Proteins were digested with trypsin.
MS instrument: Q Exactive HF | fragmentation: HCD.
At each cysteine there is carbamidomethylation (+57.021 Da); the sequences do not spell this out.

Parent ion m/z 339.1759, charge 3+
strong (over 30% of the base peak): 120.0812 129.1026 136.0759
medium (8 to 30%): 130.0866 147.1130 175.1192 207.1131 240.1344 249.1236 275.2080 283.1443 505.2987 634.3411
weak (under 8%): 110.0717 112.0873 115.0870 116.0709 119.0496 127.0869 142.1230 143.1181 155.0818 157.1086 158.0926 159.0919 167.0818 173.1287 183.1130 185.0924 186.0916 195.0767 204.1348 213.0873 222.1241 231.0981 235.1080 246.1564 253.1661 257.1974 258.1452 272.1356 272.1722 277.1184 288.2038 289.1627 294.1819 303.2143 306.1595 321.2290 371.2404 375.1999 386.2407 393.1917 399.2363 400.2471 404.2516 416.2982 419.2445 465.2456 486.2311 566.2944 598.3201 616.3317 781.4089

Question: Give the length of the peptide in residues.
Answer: A total of 8 residues.

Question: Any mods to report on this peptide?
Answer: No modifications to list.

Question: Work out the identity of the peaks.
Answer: 147.11: y1+; 275.21: y2+; 404.25: y3+; 505.30: y4+; 634.34: y5+; 781.41: y6+; 235.11: b2+; 129.10: y1-H2O+; 130.09: y1-NH3+; 257.20: y2-H2O+; 386.24: y3-H2O+; 616.33: y5-H2O+; 207.11: a2+; 213.09: internal-ET-H2O; 231.10: internal-ET; 240.13: internal-EK-H2O; 249.12: internal-FE-CO; 258.15: internal-EK; 277.12: internal-FE; 120.08: imm. F; 136.08: imm. Y

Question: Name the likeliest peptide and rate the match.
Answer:
1) AYFETEKK [99%]

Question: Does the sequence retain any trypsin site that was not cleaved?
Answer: 1 skipped, after K7.

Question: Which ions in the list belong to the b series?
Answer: b2.